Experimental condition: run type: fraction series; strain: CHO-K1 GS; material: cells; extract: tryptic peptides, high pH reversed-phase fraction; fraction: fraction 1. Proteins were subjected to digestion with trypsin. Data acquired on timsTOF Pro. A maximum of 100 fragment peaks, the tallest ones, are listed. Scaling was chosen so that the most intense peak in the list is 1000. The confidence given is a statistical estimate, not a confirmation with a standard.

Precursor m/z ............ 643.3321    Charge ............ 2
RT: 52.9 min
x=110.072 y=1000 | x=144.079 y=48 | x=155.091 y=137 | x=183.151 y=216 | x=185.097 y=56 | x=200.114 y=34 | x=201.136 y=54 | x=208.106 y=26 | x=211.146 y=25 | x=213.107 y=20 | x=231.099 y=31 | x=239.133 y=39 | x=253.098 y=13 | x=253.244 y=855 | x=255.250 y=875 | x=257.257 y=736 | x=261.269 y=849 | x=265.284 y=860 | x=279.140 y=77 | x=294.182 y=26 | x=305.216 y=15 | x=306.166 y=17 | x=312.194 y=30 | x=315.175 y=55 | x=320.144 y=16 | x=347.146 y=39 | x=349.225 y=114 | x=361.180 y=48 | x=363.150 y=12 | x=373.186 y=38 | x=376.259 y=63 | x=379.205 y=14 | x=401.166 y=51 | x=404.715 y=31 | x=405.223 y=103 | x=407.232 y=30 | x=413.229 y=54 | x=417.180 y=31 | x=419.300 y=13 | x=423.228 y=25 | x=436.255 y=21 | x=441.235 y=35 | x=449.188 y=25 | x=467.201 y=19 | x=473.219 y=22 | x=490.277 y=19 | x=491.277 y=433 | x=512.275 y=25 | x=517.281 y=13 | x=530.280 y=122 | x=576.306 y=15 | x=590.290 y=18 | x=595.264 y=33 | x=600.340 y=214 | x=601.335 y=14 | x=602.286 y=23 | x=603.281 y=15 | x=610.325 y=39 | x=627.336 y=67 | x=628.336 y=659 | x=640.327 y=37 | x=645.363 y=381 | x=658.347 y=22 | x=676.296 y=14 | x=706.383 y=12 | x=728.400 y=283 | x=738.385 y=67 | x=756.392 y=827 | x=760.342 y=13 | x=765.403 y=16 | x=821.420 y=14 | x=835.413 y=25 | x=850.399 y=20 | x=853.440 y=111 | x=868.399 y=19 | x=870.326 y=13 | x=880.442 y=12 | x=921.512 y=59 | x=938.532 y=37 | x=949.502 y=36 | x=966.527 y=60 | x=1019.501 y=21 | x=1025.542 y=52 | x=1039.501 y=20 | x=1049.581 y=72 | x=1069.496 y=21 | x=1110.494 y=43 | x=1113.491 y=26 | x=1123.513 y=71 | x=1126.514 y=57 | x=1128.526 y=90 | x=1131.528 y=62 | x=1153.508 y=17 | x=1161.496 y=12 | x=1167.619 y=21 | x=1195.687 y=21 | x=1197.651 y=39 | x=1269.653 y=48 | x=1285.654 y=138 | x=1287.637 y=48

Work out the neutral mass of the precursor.
1284.650 Da = 2 × (m/z − 1.00728).

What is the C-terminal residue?
Alanine [A].

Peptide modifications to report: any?
Yes, the peptide is modified: a TMTpro tag on the N-terminus.

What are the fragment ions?
y3	320.14
y5	530.28
b2	491.28
b3	628.34
b4	756.39
b5	853.44
b6	966.53
y5-H2O	512.28
y6-H2O	640.33
b3-H2O	610.33
b4-H2O	738.39
b6-NH3	949.50
a3	600.34
a4	728.40
a6	938.53
internal-PLTE	441.24
imm. H	110.07
tag ion	305.22

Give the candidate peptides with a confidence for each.
[TMTpro]-ADHQPLTEA, probability 0.90

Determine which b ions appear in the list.
b2, b3, b4, b5 and b6.